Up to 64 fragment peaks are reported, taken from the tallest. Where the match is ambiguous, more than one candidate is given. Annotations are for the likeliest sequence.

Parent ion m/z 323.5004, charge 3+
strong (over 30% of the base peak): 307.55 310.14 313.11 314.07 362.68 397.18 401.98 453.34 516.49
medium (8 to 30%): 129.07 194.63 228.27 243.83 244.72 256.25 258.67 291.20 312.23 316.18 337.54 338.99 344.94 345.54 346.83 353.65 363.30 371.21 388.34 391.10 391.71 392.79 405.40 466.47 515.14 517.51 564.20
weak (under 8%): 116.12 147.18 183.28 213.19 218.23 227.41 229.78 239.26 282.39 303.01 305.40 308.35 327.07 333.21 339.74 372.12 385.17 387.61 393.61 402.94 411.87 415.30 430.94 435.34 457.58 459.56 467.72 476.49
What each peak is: 147.18 y1 +K; 310.14 y2 +Y; 453.34 y3 +E[Methyl]; 291.20 y4++ +Q; 228.27 b2 +KV; 388.34 b3 +C[Carbamidomethyl]; 516.49 b4 +Q; 258.67 b4++; 435.34 y3-H2O; 371.21 y5++ or b3-NH3; 517.51 b4 isotope
Best hit: KVC[Carbamidomethyl]QE[Methyl]YK [0.90]
Molecular formula: C42H69N11O13S
Monoisotopic mass: 967.4797 Da
Explained intensity: 23%
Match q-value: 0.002

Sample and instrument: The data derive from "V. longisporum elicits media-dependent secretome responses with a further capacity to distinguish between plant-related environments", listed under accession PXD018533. The sample comes from Verticillium longisporum. Conditions of this sample: strain: Vl43; material: culture supernatant (exoproteome); medium: simulated xylem medium; time: 4 days in test medium after 4 days pre-culture. The proteins were cleaved with trypsin. Fragmentation was carried out by CID, with LTQ Orbitrap Velos as the instrument. Expect fragment mass errors of up to 0.5 m/z.